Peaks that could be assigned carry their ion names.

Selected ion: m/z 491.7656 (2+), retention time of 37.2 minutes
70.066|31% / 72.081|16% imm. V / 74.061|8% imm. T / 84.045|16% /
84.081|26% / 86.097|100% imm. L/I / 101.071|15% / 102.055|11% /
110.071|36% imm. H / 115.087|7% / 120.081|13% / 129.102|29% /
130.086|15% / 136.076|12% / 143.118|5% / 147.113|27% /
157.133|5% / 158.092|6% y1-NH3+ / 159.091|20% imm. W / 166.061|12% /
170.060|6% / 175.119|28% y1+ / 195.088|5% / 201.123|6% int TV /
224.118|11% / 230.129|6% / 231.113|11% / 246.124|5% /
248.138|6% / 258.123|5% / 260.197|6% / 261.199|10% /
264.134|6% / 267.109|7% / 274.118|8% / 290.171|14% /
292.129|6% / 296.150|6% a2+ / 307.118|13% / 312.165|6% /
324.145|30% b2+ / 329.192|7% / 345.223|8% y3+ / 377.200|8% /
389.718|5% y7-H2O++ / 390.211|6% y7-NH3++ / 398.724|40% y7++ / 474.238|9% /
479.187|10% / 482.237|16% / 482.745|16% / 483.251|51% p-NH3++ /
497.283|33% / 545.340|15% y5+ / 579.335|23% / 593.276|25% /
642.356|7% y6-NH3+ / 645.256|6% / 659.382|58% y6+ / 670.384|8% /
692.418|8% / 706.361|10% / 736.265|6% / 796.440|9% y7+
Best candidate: WHNTVGLR - 99%
Modified residues: none
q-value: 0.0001
Precursor neutral mass: 981.517 Da
Stretches of unproven order: T4-V5, G6-L7

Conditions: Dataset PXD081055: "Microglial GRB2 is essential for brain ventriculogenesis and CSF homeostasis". Organism: Mus musculus. Conditions of this sample: material: whole brain; genotype: microglia-specific Grb2 knockout (Cx3cr1-Cre Grb2 fl/fl); health: hydrocephalus. Proteins were proteolysed with trypsin. Fragmentation by HCD; spectra measured on Q Exactive Plus.